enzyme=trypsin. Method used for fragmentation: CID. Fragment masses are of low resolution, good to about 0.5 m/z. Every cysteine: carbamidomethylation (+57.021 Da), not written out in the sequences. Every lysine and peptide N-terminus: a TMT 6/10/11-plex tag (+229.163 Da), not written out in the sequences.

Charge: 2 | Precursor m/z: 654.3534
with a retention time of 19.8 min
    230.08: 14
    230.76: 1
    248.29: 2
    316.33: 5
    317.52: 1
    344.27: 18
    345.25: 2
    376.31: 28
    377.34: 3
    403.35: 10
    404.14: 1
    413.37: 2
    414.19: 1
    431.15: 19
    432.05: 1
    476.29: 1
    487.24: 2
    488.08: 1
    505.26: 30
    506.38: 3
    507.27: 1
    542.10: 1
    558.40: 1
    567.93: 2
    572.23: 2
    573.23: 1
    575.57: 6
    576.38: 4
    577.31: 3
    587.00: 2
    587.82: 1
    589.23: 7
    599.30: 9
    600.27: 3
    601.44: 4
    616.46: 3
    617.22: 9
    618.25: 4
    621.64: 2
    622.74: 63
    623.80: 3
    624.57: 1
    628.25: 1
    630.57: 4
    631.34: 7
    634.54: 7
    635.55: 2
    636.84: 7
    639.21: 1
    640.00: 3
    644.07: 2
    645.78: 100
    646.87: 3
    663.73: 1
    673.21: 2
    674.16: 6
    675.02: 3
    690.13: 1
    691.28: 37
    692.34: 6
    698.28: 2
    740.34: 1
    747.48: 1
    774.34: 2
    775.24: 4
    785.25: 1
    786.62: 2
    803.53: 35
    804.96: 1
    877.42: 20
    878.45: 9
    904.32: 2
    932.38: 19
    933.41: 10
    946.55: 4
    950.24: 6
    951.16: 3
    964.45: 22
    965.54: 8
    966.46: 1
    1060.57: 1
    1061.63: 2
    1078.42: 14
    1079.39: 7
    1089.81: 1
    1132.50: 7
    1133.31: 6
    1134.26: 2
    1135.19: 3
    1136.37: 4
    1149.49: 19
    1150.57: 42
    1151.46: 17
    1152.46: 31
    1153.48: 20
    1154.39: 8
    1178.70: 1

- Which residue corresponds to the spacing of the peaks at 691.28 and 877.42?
  Difference 186.14, in line with tryptophan (W) (residue mass 186.08).

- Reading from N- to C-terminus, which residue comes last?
  Lysine (K)

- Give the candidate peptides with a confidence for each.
  NSWGEEK
Probability: 99%

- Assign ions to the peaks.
  645.78 = precursor-H2O++ | 691.28 = y(4) | 803.53 = b(5) | 505.26 = y(2) | 376.31 = y(1) | 964.45 = y(6) | 877.42 = y(5) | 431.15 = b(2) | 932.38 = b(6) | 344.27 = b(1) | 933.41 = b(6) isotope | 403.35 = a(2) | 617.22 = b(3) | 599.30 = b(3)-H2O | 878.45 = y(5) isotope | 965.54 = y(6) isotope | 589.23 = a(3) | 692.34 = y(4) isotope | 618.25 = b(3) isotope | 946.55 = y(6)-H2O | 377.34 = y(1) isotope | 506.38 = y(2) isotope | 413.37 = b(2)-H2O | 487.24 = y(2)-H2O | 432.05 = b(2) isotope

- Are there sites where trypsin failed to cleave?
  Zero missed sites.

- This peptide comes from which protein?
  Junctophilin-3 (Jph3, Q9ET77, Mus musculus), residues 529 to 535.

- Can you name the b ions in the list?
  b1, b2, b3, b5 and b6.